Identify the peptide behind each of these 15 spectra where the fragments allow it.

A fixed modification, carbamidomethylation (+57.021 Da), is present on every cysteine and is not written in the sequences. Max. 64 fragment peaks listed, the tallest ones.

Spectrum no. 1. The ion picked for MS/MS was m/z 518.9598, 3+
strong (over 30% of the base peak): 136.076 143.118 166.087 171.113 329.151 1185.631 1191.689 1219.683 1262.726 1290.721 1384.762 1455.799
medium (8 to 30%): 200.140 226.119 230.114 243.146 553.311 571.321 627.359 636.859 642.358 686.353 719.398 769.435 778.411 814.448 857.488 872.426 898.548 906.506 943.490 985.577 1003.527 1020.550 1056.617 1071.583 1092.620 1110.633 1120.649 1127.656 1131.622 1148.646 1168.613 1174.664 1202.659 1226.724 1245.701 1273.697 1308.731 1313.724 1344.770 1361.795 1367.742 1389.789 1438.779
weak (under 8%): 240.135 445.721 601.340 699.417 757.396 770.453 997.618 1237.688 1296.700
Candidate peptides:
* VAAKNKEKKTQYF [99%]
Mods: none | Chemical formula: C71H115N19O20
Ion assignments: 166.09 = y1 | 329.15 = y2 | 686.35 = y5 | 814.45 = y6 | 943.49 = y7 | 1071.58 = y8 | 1185.63 = y9 | 1313.72 = y10 | 1384.76 = y11 | 1455.80 = y12 | 171.11 = b2 | 997.62 = b9 | 1226.72 = b11 | 1389.79 = b12 | 1168.61 = y9-NH3 | 1296.70 = y10-NH3 | 1367.74 = y11-NH3 | 1438.78 = y12-NH3 | 719.40 = y12-H2O^2 | 143.12 = a2 | 1361.80 = a12 | 200.14 = internal AK | 230.11 = internal TQ | 243.15 = internal KN | 136.08 = imm(Y)

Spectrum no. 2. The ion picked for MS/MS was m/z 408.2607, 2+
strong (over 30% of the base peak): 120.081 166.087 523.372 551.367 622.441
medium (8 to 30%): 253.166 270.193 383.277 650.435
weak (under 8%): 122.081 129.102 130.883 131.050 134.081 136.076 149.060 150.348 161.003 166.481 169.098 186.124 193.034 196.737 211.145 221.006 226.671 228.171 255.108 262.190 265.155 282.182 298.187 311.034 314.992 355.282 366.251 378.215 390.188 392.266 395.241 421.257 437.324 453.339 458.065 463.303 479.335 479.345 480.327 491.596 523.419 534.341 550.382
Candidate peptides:
* IRLPAVF [99%]
Mods: none | Chemical formula: C40H66N10O8
Ion assignments: 166.09 = y1 | 265.16 = y2 | 270.19 = b2 | 383.28 = b3 | 480.33 = b4 | 551.37 = b5 | 650.44 = b6 | 253.17 = b2-NH3 | 366.25 = b3-NH3 | 463.30 = b4-NH3 | 534.34 = b5-NH3 | 355.28 = a3 | 523.37 = a5 | 622.44 = a6 | 169.10 = internal PA | 211.15 = internal LP | 282.18 = internal LPA | 120.08 = imm(F)

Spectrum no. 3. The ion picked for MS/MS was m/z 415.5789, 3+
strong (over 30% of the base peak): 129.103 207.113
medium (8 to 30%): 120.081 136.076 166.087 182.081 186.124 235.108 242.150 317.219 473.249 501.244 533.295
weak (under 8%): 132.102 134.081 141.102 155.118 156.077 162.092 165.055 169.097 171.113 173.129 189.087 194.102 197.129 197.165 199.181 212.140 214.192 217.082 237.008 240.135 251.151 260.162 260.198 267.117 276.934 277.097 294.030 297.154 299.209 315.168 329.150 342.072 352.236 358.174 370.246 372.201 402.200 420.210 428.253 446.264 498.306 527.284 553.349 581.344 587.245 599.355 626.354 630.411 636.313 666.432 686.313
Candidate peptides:
* KIQAGTISEGKL [75%]
* QIKQTLISSGVA [15%]
More than one peptide fits the precursor and some of the fragments.
Ion assignments under the best match: 132.10 = y1 | 260.20 = y2 | 317.22 = y3 | 446.26 = y4 | 533.30 = y5 | 370.25 = b3 | 498.31 = b5 | 599.36 = b6 | 299.21 = y3-H2O | 428.25 = y4-H2O | 352.24 = b3-H2O | 212.14 = b4-H2O^2 | 581.34 = b6-H2O | 214.19 = a2

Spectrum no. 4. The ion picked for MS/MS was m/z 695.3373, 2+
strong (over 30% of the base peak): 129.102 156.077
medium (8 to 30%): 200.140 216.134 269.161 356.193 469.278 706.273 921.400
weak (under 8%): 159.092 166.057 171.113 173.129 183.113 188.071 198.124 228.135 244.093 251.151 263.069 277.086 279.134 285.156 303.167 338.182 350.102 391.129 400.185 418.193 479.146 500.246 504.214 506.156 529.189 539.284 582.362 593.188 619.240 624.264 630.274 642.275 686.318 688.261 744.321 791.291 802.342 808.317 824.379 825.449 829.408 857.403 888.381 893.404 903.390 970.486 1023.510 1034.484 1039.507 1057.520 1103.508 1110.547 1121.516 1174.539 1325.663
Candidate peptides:
* SKSDM[+15.9949]ENIISIH [98%]
Mods: oxidation on M5 | Chemical formula: C57H96N16O22S
Ion assignments: 156.08 = y1 | 269.16 = y2 | 356.19 = y3 | 469.28 = y4 | 582.36 = y5 | 825.45 = y7 | 1174.54 = y10 | 216.13 = b2 | 303.17 = b3 | 418.19 = b4 | 808.32 = b7 | 921.40 = b8 | 1034.48 = b9 | 1121.52 = b10 | 251.15 = y2-H2O | 338.18 = y3-H2O | 1023.51 = y9-CH4SO | 1110.55 = y10-CH4SO | 198.12 = b2-H2O | 285.16 = b3-H2O | 400.19 = b4-H2O | 630.27 = b6-CH4SO | 744.32 = b7-CH4SO | 791.29 = b7-NH3 | 857.40 = b8-CH4SO | 903.39 = b8-H2O | 970.49 = b9-CH4SO | 1057.52 = b10-CH4SO | 1103.51 = b10-H2O | 893.40 = a8 | 200.14 = internal NI-CO | 228.14 = internal NI | 244.09 = internal EN | 263.07 = internal DM[+15.9949] | 277.09 = internal M[+15.9949]E | 350.10 = internal SDM[+15.9949] | 391.13 = internal M[+15.9949]EN | 479.15 = internal SDM[+15.9949]E | 504.21 = internal M[+15.9949]ENI | 506.16 = internal DM[+15.9949]EN

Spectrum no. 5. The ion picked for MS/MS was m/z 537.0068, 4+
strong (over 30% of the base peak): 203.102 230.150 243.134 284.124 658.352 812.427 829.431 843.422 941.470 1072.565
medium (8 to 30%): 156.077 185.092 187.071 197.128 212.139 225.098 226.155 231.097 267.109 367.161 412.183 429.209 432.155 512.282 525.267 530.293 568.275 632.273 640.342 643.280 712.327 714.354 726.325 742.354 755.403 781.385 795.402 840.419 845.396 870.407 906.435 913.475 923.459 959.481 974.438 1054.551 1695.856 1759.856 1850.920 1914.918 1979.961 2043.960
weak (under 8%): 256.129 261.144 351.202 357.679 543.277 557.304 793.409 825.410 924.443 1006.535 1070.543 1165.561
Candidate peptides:
* TEMARDENKPKNVSIM[+15.9949]EH [90%]
Mods: oxidation on M16 | Chemical formula: C87H145N27O32S2
Ion assignments: 156.08 = y1 | 432.16 = y3 | 632.27 = y5 | 1070.54 = y9 | 1914.92 = y16 | 2043.96 = y17 | 231.10 = b2 | 267.11 = y2-H2O | 568.28 = y5-CH4SO | 781.39 = y7-CH4SO | 1006.54 = y9-CH4SO | 1850.92 = y16-CH4SO | 1979.96 = y17-CH4SO | 1695.86 = b15-H2O | 203.10 = a2

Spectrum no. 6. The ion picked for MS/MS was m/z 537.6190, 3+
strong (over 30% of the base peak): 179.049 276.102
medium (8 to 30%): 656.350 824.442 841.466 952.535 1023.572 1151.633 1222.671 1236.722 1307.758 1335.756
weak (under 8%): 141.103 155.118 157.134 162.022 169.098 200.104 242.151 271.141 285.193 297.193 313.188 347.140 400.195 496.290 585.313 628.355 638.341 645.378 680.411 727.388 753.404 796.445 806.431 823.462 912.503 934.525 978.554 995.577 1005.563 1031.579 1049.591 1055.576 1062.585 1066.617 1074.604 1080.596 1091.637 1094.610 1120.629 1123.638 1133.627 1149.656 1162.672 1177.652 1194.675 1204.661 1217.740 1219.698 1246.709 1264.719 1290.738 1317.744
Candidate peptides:
* ENRKGAPAKAGAIAPC [99%]
Mods: only the fixed ones | Chemical formula: C67H115N23O21S
Ion assignments: 179.05 = y1 | 276.10 = y2 | 347.14 = y3 | 400.20 = b3 | 585.31 = b5 | 656.35 = b6 | 753.40 = b7 | 824.44 = b8 | 952.54 = b9 | 1023.57 = b10 | 1080.60 = b11 | 1151.63 = b12 | 1264.72 = b13 | 1335.76 = b14 | 638.34 = b6-H2O | 806.43 = b8-H2O | 934.53 = b9-H2O | 1005.56 = b10-H2O | 1062.59 = b11-H2O | 1133.63 = b12-H2O | 1246.71 = b13-H2O | 1317.74 = b14-H2O | 628.36 = a6 | 796.45 = a8 | 995.58 = a10 | 1123.64 = a12 | 1236.72 = a13 | 1307.76 = a14 | 141.10 = internal AP-CO | 169.10 = internal AP | 200.10 = internal AGA | 242.15 = internal GAI | 297.19 = internal PAK | 313.19 = internal AGAI | 496.29 = internal PAKAGA

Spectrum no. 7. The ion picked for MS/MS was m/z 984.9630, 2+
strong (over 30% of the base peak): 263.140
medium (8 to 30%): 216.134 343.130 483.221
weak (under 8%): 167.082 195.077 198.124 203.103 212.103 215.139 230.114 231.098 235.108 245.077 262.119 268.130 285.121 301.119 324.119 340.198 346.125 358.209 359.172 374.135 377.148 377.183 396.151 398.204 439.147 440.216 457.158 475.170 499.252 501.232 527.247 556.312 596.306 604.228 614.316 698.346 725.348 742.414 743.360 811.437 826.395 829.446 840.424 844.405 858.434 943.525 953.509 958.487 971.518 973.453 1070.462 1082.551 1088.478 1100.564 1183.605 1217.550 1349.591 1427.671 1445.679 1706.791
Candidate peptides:
* AASKPTSGGTIETEDFNPF [99%]
Mods: none | Chemical formula: C86H129N21O32
Ion assignments: 263.14 = y2 | 377.18 = y3 | 230.11 = b3 | 358.21 = b4 | 556.31 = b6 | 858.43 = b10 | 971.52 = b11 | 1100.56 = b12 | 1445.68 = b15 | 1706.79 = b17 | 359.17 = y3-H2O | 212.10 = b3-H2O | 340.20 = b4-H2O | 840.42 = b10-H2O | 953.51 = b11-H2O | 1082.55 = b12-H2O | 1183.61 = b13-H2O | 1427.67 = b15-H2O | 943.53 = a11 | 198.12 = internal SK-H2O | 203.10 = internal ET-CO | 215.14 = internal TI | 216.13 = internal SK | 231.10 = internal ET | 245.08 = internal ED | 262.12 = internal FN | 346.13 = internal TED | 377.15 = internal DFN | 475.17 = internal ETED | 501.23 = internal PTSGGT

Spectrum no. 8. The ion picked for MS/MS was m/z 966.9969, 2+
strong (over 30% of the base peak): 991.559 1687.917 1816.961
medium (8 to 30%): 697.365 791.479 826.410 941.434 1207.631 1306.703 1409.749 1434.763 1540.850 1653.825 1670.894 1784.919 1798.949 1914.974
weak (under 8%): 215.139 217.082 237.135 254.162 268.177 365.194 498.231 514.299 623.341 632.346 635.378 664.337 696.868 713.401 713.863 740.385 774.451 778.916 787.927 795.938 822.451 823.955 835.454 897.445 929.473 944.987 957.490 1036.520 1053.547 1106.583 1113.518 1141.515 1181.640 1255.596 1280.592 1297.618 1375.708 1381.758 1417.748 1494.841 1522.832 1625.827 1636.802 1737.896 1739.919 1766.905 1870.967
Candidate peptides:
* DEPRQVTDAERKVEIF picked at isotope +1 [99%]
Mods: none | Chemical formula: C83H134N24O29
Ion assignments: 635.38 = y5 | 791.48 = y6 | 991.56 = y8 | 1106.58 = y9 | 1207.63 = y10 | 1306.70 = y11 | 1434.76 = y12 | 795.94 = y13^2 | 1687.92 = y14 | 1816.96 = y15 | 498.23 = b4 | 826.41 = b7 | 941.43 = b8 | 1141.52 = b10 | 1297.62 = b11 | 1653.83 = b14 | 1766.91 = b15 | 774.45 = y6-NH3 | 1417.75 = y12-NH3 | 1670.89 = y14-NH3 | 835.45 = y14-H2O^2 | 1798.95 = y15-H2O | 1280.59 = b11-NH3 | 1636.80 = b14-NH3 | 217.08 = a2 | 1113.52 = a10 | 1625.83 = a14 | 957.49 = prec-H2O^2 | 254.16 = internal PR | 697.37 = internal PRQVTD

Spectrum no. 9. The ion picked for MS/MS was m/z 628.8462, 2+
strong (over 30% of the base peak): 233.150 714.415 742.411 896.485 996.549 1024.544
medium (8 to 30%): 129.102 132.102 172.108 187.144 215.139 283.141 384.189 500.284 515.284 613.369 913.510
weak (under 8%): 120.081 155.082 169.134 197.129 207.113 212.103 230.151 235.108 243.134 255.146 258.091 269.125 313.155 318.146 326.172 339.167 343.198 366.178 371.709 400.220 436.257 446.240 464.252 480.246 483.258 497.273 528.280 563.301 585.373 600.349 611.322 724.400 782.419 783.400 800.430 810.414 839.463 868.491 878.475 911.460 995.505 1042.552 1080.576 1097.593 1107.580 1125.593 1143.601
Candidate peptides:
* LTERIEPGQTL [99%]
Mods: none | Chemical formula: C54H93N15O19
Ion assignments: 132.10 = y1 | 233.15 = y2 | 515.28 = y5 | 913.51 = y8 | 1042.55 = y9 | 1143.60 = y10 | 215.14 = b2 | 500.28 = b4 | 613.37 = b5 | 742.41 = b6 | 371.71 = b6^2 | 839.46 = b7 | 896.49 = b8 | 1024.54 = b9 | 1125.59 = b10 | 563.30 = b10^2 | 343.20 = y3-H2O | 400.22 = y4-H2O | 497.27 = y5-H2O | 197.13 = b2-H2O | 326.17 = b3-H2O | 483.26 = b4-NH3 | 724.40 = b6-H2O | 878.48 = b8-H2O | 1107.58 = b10-H2O | 187.14 = a2 | 585.37 = a5 | 714.42 = a6 | 868.49 = a8 | 996.55 = a9 | 1097.59 = a10 | 155.08 = internal PG | 243.13 = internal IE | 283.14 = internal PGQ | 384.19 = internal PGQT | 528.28 = internal ERIE

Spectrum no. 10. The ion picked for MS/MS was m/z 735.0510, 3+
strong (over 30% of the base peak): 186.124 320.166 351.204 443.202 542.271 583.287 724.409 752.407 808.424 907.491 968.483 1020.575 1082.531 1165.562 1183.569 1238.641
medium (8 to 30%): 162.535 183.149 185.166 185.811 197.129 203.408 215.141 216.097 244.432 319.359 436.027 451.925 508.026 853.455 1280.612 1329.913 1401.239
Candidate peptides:
* DGNRVPITDNTIVEQSLGKF [99%]
Mods: none | Chemical formula: C95H155N27O33
Ion assignments: 351.20 = y3 | 808.42 = y7 | 907.49 = y8 | 1020.58 = y9 | 443.20 = b4 | 542.27 = b5 | 320.17 = b6^2 | 752.41 = b7 | 853.46 = b8 | 968.48 = b9 | 1082.53 = b10 | 1183.57 = b11 | 1165.56 = b11-H2O | 583.29 = b11-H2O^2 | 724.41 = a7 | 186.12 = internal GK | 197.13 = internal VP | 215.14 = internal IT | 216.10 = internal NT

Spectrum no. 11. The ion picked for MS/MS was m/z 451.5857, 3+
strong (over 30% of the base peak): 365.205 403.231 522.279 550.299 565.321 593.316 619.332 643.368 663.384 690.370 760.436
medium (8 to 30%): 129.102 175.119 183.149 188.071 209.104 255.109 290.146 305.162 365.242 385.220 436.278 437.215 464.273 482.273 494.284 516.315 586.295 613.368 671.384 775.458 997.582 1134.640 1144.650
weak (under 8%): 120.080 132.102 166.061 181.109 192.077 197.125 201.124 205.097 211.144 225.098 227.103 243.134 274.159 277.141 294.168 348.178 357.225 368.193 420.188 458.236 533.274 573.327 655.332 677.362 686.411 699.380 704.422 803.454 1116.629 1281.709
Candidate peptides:
* AHRVEPIIDRF [99%]
Mods: none | Chemical formula: C61H97N19O16
Ion assignments: 437.22 = y3 | 550.30 = y4 | 663.38 = y5 | 760.44 = y6 | 1144.65 = y9 | 1281.71 = y10 | 209.10 = b2 | 365.21 = b3 | 464.27 = b4 | 593.32 = b5 | 690.37 = b6 | 803.45 = b7 | 305.16 = y2-NH3 | 420.19 = y3-NH3 | 533.27 = y4-NH3 | 348.18 = b3-NH3 | 181.11 = a2 | 436.28 = a4 | 565.32 = a5 | 775.46 = a7 | 183.15 = internal PI-CO | 211.14 = internal PI | 227.10 = internal EP | 294.17 = internal HR | 385.22 = internal RVE | 482.27 = internal RVEP | 522.28 = internal HRVE | 120.08 = imm(F)

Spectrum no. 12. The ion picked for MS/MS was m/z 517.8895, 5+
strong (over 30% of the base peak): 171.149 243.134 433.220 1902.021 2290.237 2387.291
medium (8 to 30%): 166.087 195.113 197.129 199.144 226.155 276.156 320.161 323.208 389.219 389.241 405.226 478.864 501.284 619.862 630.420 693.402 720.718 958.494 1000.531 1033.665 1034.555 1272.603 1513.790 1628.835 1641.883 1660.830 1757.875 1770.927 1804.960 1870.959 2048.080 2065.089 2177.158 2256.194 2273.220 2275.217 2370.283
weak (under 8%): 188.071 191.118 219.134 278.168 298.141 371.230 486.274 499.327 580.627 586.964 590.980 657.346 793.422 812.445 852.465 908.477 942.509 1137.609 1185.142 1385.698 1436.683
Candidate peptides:
* VVPPKYPTEKSREVSEEIKKEL [90%]
Mods: none | Chemical formula: C116H193N29O37
Ion assignments: 389.24 = y3 | 630.42 = y5 | 852.47 = y14^2 | 1804.96 = y15 | 1902.02 = y16 | 2065.09 = y17 | 2290.24 = y19 | 2387.29 = y20 | 199.14 = b2 | 243.13 = y2-H2O | 371.23 = y3-H2O | 499.33 = y4-H2O | 942.51 = y16-H2O^2 | 2273.22 = y19-NH3 | 1185.14 = y20-H2O^2 | 171.15 = a2 | 195.11 = internal PP | 197.13 = internal VP | 226.16 = internal PK | 323.21 = internal PPK | 389.22 = internal PKY | 486.27 = internal PPKY

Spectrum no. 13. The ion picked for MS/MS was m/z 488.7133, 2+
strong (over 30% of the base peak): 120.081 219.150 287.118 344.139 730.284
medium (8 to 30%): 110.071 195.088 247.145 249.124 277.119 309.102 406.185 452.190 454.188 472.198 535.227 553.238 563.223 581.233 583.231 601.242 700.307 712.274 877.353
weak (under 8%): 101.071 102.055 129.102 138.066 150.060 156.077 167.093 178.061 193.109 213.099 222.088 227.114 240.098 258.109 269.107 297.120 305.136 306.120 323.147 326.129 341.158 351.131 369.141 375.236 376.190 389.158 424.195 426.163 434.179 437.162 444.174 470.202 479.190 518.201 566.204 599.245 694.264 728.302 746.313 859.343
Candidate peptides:
* VFEEQGHM [99%]
Mods: none | Chemical formula: C42H61N11O14S
Ion assignments: 150.06 = y1 | 287.12 = y2 | 344.14 = y3 | 472.20 = y4 | 601.24 = y5 | 730.28 = y6 | 877.35 = y7 | 247.15 = b2 | 376.19 = b3 | 269.11 = y2-H2O | 326.13 = y3-H2O | 454.19 = y4-H2O | 583.23 = y5-H2O | 712.27 = y6-H2O | 859.34 = y7-H2O | 219.15 = a2 | 167.09 = internal GH-CO | 195.09 = internal GH | 240.10 = internal EQ-H2O | 249.12 = internal FE-CO | 258.11 = internal EQ | 277.12 = internal FE | 323.15 = internal QGH | 444.17 = internal EEQG | 452.19 = internal EQGH | 101.07 = imm(Q) | 102.06 = imm(E) | 110.07 = imm(H) | 120.08 = imm(F)

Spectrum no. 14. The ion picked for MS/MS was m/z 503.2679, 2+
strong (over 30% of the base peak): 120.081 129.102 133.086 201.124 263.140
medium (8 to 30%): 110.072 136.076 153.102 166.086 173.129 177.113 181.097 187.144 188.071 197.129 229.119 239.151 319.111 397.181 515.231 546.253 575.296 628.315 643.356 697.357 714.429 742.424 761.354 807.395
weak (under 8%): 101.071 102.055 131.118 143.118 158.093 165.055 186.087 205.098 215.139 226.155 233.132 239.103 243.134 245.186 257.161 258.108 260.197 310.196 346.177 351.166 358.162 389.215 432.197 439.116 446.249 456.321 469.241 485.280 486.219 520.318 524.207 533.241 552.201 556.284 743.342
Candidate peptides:
* DLEQKM[+15.9949]LL [30%]
Ion assignments: 245.19 = y2 | 520.32 = y4 | 389.22 = y6^2 | 229.12 = b2 | 358.16 = b3 | 486.22 = b4 | 761.35 = b6 | 456.32 = y4-CH4SO | 697.36 = b6-CH4SO | 743.34 = b6-H2O | 201.12 = a2 | 533.24 = internal EQKM[+15.9949] | 101.07 = imm(Q) | 102.06 = imm(E)

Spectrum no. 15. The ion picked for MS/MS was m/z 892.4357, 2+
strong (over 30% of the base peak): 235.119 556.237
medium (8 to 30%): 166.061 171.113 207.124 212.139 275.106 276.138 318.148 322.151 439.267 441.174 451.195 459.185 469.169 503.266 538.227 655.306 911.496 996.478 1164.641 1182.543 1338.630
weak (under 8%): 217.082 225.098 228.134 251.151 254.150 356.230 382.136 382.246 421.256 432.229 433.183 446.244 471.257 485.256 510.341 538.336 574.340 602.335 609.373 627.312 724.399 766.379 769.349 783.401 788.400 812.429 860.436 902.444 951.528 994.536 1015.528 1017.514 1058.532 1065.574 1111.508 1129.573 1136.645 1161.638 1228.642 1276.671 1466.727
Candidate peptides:
* AVM[+15.9949]KGVADGGINVPHSES [99%]
Mods: oxidation on M3 | Chemical formula: C74H122N22O27S
Ion assignments: 459.19 = y4 | 556.24 = y5 | 655.31 = y6 | 769.35 = y7 | 996.48 = y10 | 1111.51 = y11 | 1182.54 = y12 | 1338.63 = y14 | 1466.73 = y15 | 171.11 = b2 | 318.15 = b3 | 446.24 = b4 | 503.27 = b5 | 602.34 = b6 | 788.40 = b8 | 902.44 = b10 | 1015.53 = b11 | 1129.57 = b12 | 1228.64 = b13 | 217.08 = y2-H2O | 441.17 = y4-H2O | 538.23 = y5-H2O | 254.15 = b3-CH4SO | 382.25 = b4-CH4SO | 439.27 = b5-CH4SO | 485.26 = b5-H2O | 538.34 = b6-CH4SO | 609.37 = b7-CH4SO | 724.40 = b8-CH4SO | 951.53 = b11-CH4SO | 1065.57 = b12-CH4SO | 1164.64 = b13-CH4SO | 574.34 = a6 | 860.44 = prec-CH4SO^2 | 207.12 = internal PH-CO | 225.10 = internal HS | 228.13 = internal IN | 235.12 = internal PH | 276.14 = internal M[+15.9949]K | 322.15 = internal PHS | 356.23 = internal KGVA | 432.23 = internal VM[+15.9949]KG | 451.20 = internal PHSE

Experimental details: This one is from Caenorhabditis elegans. Meiotic nuclei isolated from young adults; anti-HA immunoprecipitation of SYP-4::HA, SDS-PAGE, in-gel trypsin or chymotrypsin digestion; nanoLC C18 (HSS T3) coupled to Orbitrap Fusion Lumos, positive mode, data-dependent MS/MS; Mascot search with phospho (STY). Cleavage enzyme: chymotrypsin.